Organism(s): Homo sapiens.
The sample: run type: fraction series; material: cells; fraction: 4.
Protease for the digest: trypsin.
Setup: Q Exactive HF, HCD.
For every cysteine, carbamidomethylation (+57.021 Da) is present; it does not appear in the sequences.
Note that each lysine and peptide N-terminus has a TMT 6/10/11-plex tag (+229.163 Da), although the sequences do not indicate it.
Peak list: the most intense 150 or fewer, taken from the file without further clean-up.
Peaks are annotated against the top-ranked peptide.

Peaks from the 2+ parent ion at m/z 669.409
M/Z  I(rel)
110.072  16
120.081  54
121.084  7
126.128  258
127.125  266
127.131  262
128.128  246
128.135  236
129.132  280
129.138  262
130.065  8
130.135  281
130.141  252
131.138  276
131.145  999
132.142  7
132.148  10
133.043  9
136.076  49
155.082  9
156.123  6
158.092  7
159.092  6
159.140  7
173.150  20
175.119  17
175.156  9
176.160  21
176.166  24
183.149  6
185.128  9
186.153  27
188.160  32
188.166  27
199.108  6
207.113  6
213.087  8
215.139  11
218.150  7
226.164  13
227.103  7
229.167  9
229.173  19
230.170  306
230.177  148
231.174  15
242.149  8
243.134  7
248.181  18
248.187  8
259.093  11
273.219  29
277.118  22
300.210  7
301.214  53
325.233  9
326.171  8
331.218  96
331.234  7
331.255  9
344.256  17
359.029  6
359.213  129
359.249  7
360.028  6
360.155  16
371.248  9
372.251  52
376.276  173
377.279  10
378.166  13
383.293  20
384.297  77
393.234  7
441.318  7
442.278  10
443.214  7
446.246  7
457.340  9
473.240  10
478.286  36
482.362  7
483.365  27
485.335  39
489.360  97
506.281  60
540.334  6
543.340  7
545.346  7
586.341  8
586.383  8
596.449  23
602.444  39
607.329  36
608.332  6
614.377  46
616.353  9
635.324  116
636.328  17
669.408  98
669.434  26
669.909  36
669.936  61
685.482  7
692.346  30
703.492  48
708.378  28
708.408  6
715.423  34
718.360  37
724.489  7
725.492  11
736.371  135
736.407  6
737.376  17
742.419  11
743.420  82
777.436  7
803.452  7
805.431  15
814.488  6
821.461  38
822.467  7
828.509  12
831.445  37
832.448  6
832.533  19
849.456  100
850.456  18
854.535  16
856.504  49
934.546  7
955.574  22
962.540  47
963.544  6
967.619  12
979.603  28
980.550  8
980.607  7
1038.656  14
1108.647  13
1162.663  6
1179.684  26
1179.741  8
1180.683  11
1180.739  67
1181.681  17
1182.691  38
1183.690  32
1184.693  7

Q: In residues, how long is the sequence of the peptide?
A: 7 residues.

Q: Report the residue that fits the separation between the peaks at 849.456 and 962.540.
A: Delta = 113.084; match: leucine or isoleucine (L/I) (residue mass 113.084).

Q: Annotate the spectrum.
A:
131.145	tag reporter
230.170	cleaved tag
130.135	tag reporter
129.132	tag reporter
131.138	tag reporter
127.125	tag reporter
127.131	tag reporter
129.138	tag reporter
126.128	tag reporter
130.141	tag reporter
128.128	tag reporter
128.135	tag reporter
376.276	y1
736.371	b4
359.213	b1
635.324	b3
849.456	b5
669.408	precursor^2+
489.360	y2
331.218	a1
506.281	b2
120.081	immonium F
703.492	y4
962.540	b6
602.444	y3
821.461	a5
831.445	b5-18
718.360	b4-18
607.329	a3
478.286	a2
669.909	precursor^2+ iso1
979.603	y6
708.378	a4
832.533	y5
850.456	b5 iso1
737.376	b4 iso1
636.328	b3 iso1
360.155	internal FET-18
231.174	cleaved tag iso1
378.166	internal FET
377.279	y1 iso1
132.148	tag reporter iso1
121.084	immonium F iso1
822.467	a5 iso1
934.546	a6
980.607	y6 iso1
685.482	y4-18
132.142	tag reporter iso1
359.249	y1-17
608.332	a3 iso1
832.448	b5-18 iso1
963.544	b6 iso1

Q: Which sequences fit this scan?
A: EFETLIK [almost certain]

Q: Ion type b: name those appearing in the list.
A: b1, b2, b3, b4, b5 and b6.

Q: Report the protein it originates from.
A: Carboxypeptidase D (CPD, O75976), residues 901 to 907.

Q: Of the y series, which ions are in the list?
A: y1, y2, y3, y4, y5 and y6.

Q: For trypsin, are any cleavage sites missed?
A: Zero.